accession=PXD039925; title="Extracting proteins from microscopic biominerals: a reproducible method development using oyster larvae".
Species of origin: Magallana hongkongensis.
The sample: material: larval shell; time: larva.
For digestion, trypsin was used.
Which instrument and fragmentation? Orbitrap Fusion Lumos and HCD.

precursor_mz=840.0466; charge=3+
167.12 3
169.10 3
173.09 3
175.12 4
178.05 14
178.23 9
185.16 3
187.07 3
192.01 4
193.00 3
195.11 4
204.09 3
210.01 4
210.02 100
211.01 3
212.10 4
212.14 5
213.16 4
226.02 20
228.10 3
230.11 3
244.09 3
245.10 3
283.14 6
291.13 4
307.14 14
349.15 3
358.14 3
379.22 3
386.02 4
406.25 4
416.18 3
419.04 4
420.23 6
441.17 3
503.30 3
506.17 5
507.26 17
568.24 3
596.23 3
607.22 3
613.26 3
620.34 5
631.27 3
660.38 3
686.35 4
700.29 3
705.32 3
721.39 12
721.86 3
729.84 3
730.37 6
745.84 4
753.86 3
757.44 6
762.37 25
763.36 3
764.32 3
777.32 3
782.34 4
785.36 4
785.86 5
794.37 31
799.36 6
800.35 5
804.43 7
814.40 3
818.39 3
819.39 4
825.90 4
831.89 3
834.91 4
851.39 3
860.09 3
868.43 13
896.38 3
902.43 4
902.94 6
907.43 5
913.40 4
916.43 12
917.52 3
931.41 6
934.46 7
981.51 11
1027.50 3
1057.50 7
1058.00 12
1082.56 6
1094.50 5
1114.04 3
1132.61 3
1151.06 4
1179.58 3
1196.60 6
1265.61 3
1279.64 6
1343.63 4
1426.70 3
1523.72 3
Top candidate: ATQDNTSVNPM(diox)MNTLM(ox)TLSLC(cam)K, probability 45%; else ATQDNTSVNPMM(diox)NTLM(ox)TLSLC(cam)K, probability 45%
Observed mass: 2517.118 Da
Fragment annotation under the best match: b2 173.09 | b3-H2O 283.14 | y2 307.14 | int(QDN) 358.14 | b4 416.18 | y3 420.23 | int(NPM(diox)M) 506.17 | y4 507.26 | int(PM(diox)MNT) 607.22 | b6-H2O 613.26 | y5 620.34 | b6 631.27 | b7-H2O 700.29 | y6 721.39 | y12^2 745.84 | y13-CH4SO^2 762.37 | y13-H2O^2 785.36 | y13-NH3^2 785.86 | y13^2 794.37 | b8-H2O 799.36 | y7-CH4SO 804.43 | y14-CH4SO^2 819.39 | y14^2 851.39 | y7 868.43 | b9-H2O 913.40 | b9 931.41 | y8 981.51 | y9 1082.56 | y10-CH4SO 1132.61 | y10-NH3 1179.58 | y10 1196.60 | y13-CH4SO 1523.72